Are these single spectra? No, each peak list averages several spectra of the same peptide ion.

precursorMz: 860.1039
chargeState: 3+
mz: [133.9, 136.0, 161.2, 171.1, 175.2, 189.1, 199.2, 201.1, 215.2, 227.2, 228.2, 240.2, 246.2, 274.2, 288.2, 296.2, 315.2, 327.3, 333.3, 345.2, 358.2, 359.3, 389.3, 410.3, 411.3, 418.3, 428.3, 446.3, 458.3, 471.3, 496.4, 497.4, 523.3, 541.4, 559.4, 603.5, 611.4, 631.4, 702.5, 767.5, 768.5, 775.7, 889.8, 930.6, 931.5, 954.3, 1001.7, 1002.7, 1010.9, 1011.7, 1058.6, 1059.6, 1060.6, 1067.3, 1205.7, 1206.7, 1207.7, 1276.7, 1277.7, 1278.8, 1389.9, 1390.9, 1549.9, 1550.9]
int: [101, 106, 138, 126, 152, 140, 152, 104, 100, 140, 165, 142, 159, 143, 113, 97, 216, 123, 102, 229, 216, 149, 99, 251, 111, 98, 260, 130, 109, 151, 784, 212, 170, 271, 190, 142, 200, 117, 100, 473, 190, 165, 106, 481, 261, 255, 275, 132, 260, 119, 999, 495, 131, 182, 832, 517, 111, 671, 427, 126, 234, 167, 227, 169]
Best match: TSGSLLIEDIC[+57.0215]LAFGAYGVDHAIR [almost certain, 99%]
PTMs: carbamidomethylation on C11
Chemical formula: C114H180N30O36S
Monoisotopic mass: 2577.2897 Da
Protein match: Indole-3-acetaldehyde oxidase (AO1, O23887)
Protein positions: 449-472
Stretches of unproven order: T1-S2, D9-I10, G15-A16, G18-V19
Peak annotations: y1 175.2, y2 288.2, y3 359.3, y4 496.4, y5 611.4, y7 767.5, y8 930.6, y10 1058.6, y11 1205.7, y11²⁺ 603.5, y12 1276.7, y13 1389.9, y14 1549.9, y14²⁺ 775.7, y16²⁺ 889.8, y17²⁺ 954.3, y18²⁺ 1010.9, y19²⁺ 1067.3, b2 189.1, b3 246.2, b4 333.3, b5 446.3, b6 559.4, b2-H2O 171.1, b3-H2O 228.2, b4-H2O 315.2, b5-H2O 428.3, b6-H2O 541.4, a2 161.2, a5 418.3, y9 or a10 1001.7, y4 13C 497.4, y7 13C 768.5, y8 13C 931.5, y10 13C 1059.6, y11 13C 1206.7, y12 13C 1277.7, y13 13C 1390.9, y14 13C 1550.9

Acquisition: Biological source: Zea mays. For these spectra the fragmentation method was HCD. Fragment masses are of low resolution, good to about 0.5 m/z.